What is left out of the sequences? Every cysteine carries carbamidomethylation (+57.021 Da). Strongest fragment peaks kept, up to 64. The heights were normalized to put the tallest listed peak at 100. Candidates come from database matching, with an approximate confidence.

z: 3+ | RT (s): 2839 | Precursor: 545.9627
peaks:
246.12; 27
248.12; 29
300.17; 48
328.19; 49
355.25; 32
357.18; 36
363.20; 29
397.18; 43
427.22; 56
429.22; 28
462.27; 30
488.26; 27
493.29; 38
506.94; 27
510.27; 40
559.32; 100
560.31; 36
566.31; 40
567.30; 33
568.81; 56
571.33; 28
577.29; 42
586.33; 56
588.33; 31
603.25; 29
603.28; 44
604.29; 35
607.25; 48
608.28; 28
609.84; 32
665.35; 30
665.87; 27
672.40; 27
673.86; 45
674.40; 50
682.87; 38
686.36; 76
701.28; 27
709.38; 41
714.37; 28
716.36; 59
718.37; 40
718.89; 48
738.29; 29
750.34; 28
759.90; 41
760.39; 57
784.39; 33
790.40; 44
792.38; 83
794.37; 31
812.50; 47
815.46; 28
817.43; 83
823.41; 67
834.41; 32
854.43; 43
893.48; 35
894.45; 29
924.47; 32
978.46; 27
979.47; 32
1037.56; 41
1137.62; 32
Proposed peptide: VTAEVVLAHLGGGS(-h2o)TSR - 45%; or VTAEVVLAHLGGGST(-h2o)SR - 25%; or VTAEVVLAHLGGGSTS(-h2o)R - 15%
The peaks do not settle the modification site.
Protein: Dolichyl-diphosphooligosaccharide--protein glycosyltransferase subunit 1 (RPN1, P04843) | Position in protein: 49-65
Fragment ions for the first candidate: internal-EVV (328.19); y3 (363.20); y9++ (427.22); y11-H2O++ (510.27); y12++ (568.81); y7 (603.28); y13-NH3++ (609.84); y14-H2O++ (673.86); y14++ (682.87); y15-H2O++ (709.38); y8 (716.36); y15++ (718.37); y16-H2O++ (759.90); y16-NH3++ (760.39); y10 (924.47); y11 (1037.56)

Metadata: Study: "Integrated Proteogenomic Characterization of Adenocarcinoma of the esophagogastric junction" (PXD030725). Sampled organism(s): Homo sapiens. Conditions of this sample: material: esophagogastric junction tissue. The proteins had been digested by trypsin. Instrument of acquisition: autoflex.